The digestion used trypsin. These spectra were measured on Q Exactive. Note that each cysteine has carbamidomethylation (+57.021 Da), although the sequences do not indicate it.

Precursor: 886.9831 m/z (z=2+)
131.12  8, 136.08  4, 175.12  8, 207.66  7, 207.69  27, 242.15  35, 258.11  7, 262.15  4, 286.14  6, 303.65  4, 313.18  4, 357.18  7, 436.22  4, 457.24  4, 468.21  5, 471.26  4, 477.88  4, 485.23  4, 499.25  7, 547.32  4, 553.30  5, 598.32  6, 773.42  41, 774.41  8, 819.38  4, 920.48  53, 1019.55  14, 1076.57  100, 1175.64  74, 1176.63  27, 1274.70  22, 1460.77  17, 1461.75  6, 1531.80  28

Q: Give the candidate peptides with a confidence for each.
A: LQAGEVVGVFPEATISR (confidence 99%)

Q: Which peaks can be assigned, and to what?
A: y1 (175.12) | b2 (242.15) | int(AGE) (258.11) | y2 (262.15) | int(GEV) (286.14) | b3 (313.18) | int(AGEV) (357.18) | a5 (471.26) | b5 (499.25) | y5 (547.32) | b6 (598.32) | y7 (773.42) | y8 (920.48) | y9 (1019.55) | y10 (1076.57) | y11 (1175.64) | y12 (1274.70) | y14 (1460.77) | y15 (1531.80)

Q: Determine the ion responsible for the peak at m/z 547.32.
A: m/z 547.32 is labelled y5, which refers to the last 5 residues (ATISR), charge 1+.

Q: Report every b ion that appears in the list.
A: b2, b3, b5 and b6.

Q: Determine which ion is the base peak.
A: The peak at m/z 1076.57 is the ion y10, which here means the last 10 residues (GVFPEATISR), charge 1+.

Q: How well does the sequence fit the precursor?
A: The calculated m/z equals 886.9807; accordingly, the error equals +2.7 ppm.